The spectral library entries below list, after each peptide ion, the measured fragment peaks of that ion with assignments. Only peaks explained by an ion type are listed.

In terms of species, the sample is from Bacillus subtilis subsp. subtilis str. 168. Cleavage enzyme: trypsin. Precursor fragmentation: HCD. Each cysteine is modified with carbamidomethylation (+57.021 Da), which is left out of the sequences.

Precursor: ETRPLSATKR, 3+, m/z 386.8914
102.055 19 a(1)
112.087 16 R-NH3 immonium
158.092 5 y(1)-NH3
173.128 56 internal LS-CO
175.118 75 y(1)
201.122 12 internal LS
230.148 6 internal TK
238.153 11 y(4)²⁺
286.185 4 y(2)-NH3
303.213 16 y(2)
369.186 100 b(3)-H2O
404.260 47 y(3)
466.239 12 b(4)-H2O
475.298 35 y(4)
515.309 12 y(9)²⁺
544.319 12 y(5)-H2O
562.328 49 y(5)
579.322 23 b(5)-H2O
666.355 17 b(6)-H2O
772.468 6 y(7)
Confidence: confident

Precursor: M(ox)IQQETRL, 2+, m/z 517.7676
101.071 18 Q immonium
102.055 10 E immonium
197.127 10 b(2)-CH4SO
233.131 100 a(2)
261.125 11 b(2)
288.202 8 y(2)
325.185 11 b(3)-CH4SO
378.703 8 y(6)-H2O²⁺
389.249 30 y(3)
629.329 11 y(5)-NH3
646.350 52 y(5)
756.397 17 y(6)-H2O
757.383 29 y(6)-NH3
774.407 83 y(6)
887.492 13 y(7)
Confidence: confident

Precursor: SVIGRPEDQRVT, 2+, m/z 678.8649
112.087 4 R-NH3 immonium
120.065 2 y(1)
159.112 35 a(2)
187.107 22 b(2)
219.132 3 y(2)
285.165 9 internal QR
300.190 5 b(3)
342.128 2 internal PED
358.208 1 y(3)-NH3
375.232 2 y(3)
384.235 4 internal QRV
485.285 5 y(4)-H2O
486.269 5 y(4)-NH3
496.282 1 b(5)-NH3
503.292 100 y(4)
513.314 17 b(5)
569.800 14 b(10)²⁺
618.320 4 y(5)
626.291 2 internal PEDQR
669.857 6 precursor-H2O²⁺
711.412 2 a(7)
739.405 7 b(7)
826.402 1 y(7)-H2O
844.414 24 y(7)
854.434 96 b(8)
982.484 2 b(9)
983.489 3 y(8)-NH3
1040.511 11 y(9)-NH3
1121.562 5 b(10)-NH3
1153.595 7 y(10)-NH3
Confidence: confident

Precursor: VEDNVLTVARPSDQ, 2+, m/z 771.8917
101.071 6 Q immonium
102.055 8 E immonium
171.112 4 internal VA
185.164 4 internal VL-CO
186.123 9 internal NV-CO
201.123 29 a(2)
202.081 7 internal DN-CO
213.159 9 internal VL
214.118 6 internal NV
229.117 25 b(2)
230.076 18 internal DN
300.119 5 internal PSD
329.144 16 internal DNV
341.109 8 internal EDN-H2O
344.145 9 b(3)
359.119 12 internal EDN
430.192 11 a(4)
440.174 6 b(4)-H2O
441.163 7 b(4)-NH3
446.187 22 y(4)
458.187 27 b(4)
529.259 10 a(5)
540.228 7 b(5)-NH3
557.252 15 b(5)
602.286 18 y(5)
673.323 40 y(6)
873.439 81 y(8)
968.510 5 y(9)-H2O
969.497 7 y(9)-NH3
986.522 100 y(9)
1085.588 8 y(10)
1097.589 8 b(10)
1297.631 4 y(12)-NH3
1314.659 14 y(12)
Confidence: confident

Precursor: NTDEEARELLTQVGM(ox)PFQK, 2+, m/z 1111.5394
101.071 5 Q immonium
120.080 13 F immonium
129.102 35 y(1)-H2O
257.160 13 y(2)-H2O
258.144 11 y(2)-NH3
275.170 22 y(2)
373.185 29 internal PFQ
502.263 9 y(4)-NH3
519.290 100 y(4)
723.345 11 y(6)
816.333 6 b(7)
1058.467 9 b(9)
1143.553 7 a(10)
1171.549 22 b(10)
1272.607 7 b(11)
1400.646 32 b(12)
1471.717 35 a(13)
1499.703 12 b(13)
1556.724 9 b(14)
1639.770 33 b(15)-CH4SO
1703.759 21 b(15)
1704.773 24 b(15) M+1
Confidence: confident

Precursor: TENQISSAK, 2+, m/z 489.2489
101.071 8 Q immonium
102.055 28 E immonium
129.102 78 y(1)-H2O
130.086 14 y(1)-NH3
147.113 30 y(1)
159.076 11 internal SA
200.139 5 y(2)-H2O
201.123 4 y(2)-NH3
203.102 100 a(2)
213.088 5 b(2)-H2O
218.149 8 y(2)
226.082 17 internal EN-H2O
231.097 35 b(2)
243.108 32 internal NQ
244.092 3 internal EN
305.182 24 y(3)
356.195 11 internal NQI
392.213 57 y(4)
505.297 35 y(5)
615.345 5 y(6)-H2O
616.329 7 y(6)-NH3
633.353 14 y(6)
730.371 13 y(7)-NH3
747.396 56 y(7)
859.413 4 y(8)-NH3
876.450 4 y(8)
Confidence: confident